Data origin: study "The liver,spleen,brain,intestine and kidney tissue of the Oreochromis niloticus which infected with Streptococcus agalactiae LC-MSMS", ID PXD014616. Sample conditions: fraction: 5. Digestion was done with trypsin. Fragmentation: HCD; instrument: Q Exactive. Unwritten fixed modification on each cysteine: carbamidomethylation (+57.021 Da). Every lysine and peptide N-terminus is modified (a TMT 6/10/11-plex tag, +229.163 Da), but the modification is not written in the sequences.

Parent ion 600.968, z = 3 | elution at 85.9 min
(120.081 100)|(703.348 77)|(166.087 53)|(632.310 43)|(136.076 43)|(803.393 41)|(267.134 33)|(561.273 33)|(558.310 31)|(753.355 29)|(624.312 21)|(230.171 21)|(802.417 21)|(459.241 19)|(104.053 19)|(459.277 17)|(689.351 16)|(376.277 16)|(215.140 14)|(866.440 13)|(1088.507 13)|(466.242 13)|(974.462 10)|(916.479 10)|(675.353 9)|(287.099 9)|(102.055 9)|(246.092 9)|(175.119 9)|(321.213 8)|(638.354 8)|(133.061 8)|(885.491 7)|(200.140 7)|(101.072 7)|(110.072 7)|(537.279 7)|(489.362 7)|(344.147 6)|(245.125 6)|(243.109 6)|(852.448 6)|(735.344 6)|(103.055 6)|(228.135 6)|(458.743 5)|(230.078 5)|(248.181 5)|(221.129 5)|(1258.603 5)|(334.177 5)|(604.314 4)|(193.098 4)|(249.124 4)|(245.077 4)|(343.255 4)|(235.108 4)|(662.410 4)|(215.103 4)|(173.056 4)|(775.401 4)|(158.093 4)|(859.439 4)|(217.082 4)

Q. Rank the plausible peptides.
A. DTDAAVGDNIGYITF - 99%

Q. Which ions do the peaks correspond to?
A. 120.081 -> immonium F; 136.076 -> immonium Y; 166.087 -> y1; 173.056 -> int. GD; 200.140 -> int. NI-CO; 215.140 -> int. IT; 217.082 -> int. TD; 228.135 -> int. NI; 230.078 -> int. DN; 230.171 -> tag ion; 249.124 -> y2-H2O; 267.134 -> y2; 287.099 -> int. GDN; 334.177 -> int. IGY; 561.273 -> b3; 604.314 -> a4; 632.310 -> b4; 675.353 -> a5; 703.348 -> b5; 802.417 -> b6; 859.439 -> b7; 974.462 -> b8; 1088.507 -> b9

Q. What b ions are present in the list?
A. b3, b4, b5, b6, b7, b8 and b9.

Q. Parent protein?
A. Actin related protein 2/3 complex, subunit 2 (ARPC2, A0A669C0Z2), residues 308 to 322.

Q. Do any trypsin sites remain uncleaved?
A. No.